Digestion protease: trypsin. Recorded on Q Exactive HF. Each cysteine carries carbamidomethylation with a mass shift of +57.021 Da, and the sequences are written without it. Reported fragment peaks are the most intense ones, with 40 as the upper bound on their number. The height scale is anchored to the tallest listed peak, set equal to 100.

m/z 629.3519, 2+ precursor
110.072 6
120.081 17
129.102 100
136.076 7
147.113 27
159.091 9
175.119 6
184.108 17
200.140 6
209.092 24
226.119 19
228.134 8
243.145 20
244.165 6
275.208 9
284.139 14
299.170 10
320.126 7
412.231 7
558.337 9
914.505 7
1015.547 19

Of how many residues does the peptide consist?
Residue count: 10.

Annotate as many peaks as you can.
y1 +K at 147.113 | y2 +K at 275.208 | y4 +PW at 558.337 | y7 +LEN at 914.505 | y8 +T at 1015.547 | b2 +NK at 243.145 | y1-18 at 129.102 | b2-17 at 226.119 | internal PWK at 412.231 | immonium W at 159.091

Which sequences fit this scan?
NKTLENPWKK
Confidence: secure

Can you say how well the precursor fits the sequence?
From the calculated m/z, 629.3511, an error of +1.2 ppm follows.

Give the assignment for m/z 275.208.
Ion: y2. m/z: 275.208. Corresponds to the last 2 residues (KK), charge 1+.